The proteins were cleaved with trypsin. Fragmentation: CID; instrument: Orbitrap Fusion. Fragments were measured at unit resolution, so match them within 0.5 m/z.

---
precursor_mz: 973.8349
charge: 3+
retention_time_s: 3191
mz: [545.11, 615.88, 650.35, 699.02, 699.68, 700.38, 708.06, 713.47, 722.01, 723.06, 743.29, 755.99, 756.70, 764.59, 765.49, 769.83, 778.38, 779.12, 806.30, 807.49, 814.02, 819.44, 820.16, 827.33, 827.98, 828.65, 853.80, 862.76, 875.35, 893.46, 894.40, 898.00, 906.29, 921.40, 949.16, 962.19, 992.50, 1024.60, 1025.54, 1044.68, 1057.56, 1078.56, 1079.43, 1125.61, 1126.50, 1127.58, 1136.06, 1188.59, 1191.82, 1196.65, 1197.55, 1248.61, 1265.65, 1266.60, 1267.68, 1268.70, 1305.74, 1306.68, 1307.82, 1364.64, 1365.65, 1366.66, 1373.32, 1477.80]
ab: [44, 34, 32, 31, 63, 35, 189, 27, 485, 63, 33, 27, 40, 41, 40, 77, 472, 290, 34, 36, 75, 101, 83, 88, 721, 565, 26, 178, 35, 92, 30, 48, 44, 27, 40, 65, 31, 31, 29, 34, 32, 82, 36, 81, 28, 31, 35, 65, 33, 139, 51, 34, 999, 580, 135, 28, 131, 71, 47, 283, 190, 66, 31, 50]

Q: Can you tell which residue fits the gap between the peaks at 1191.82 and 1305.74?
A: Peak-to-peak difference 113.92; matches asparagine (N), residue mass 114.04.

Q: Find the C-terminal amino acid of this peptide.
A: R (arginine).

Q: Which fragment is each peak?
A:
| m/z | ion |
|---|---|
| 1265.65 | y12+ |
| 827.98 | b13++ |
| 1266.60 | y12+ iso1 |
| 722.01 | b11++ |
| 778.38 | b12++ |
| 1364.64 | y13+ |
| 1365.65 | y13+ iso1 |
| 862.76 | b14++ |
| 1196.65 | y11+ |
| 1305.74 | b10+ |
| 819.44 | b13-NH3++ or b13-H2O++ |
| 893.46 | y8+ |
| 1078.56 | b8+ |
| 1125.61 | y10+ |
| 1306.68 | b10+ iso1 |
| 1197.55 | y11+ iso1 |
| 1477.80 | y14+ |
| 898.00 | b15++ |
| 1079.43 | b8+ iso1 |
| 1248.61 | y12-NH3+ |
| 1191.82 | b9+ |
| 1057.56 | b18++ |
| 650.35 | y5+ |
| 1373.32 | b24++ |
| 1024.60 | y9+ |
| 894.40 | y8+ iso1 |
| 1126.50 | y10+ iso1 |

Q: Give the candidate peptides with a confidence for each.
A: (tmt)-LTTPTYGDLNHLVS(-h2o)ATMSGVTTC(cam)LR, 90%

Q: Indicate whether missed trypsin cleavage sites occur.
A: None.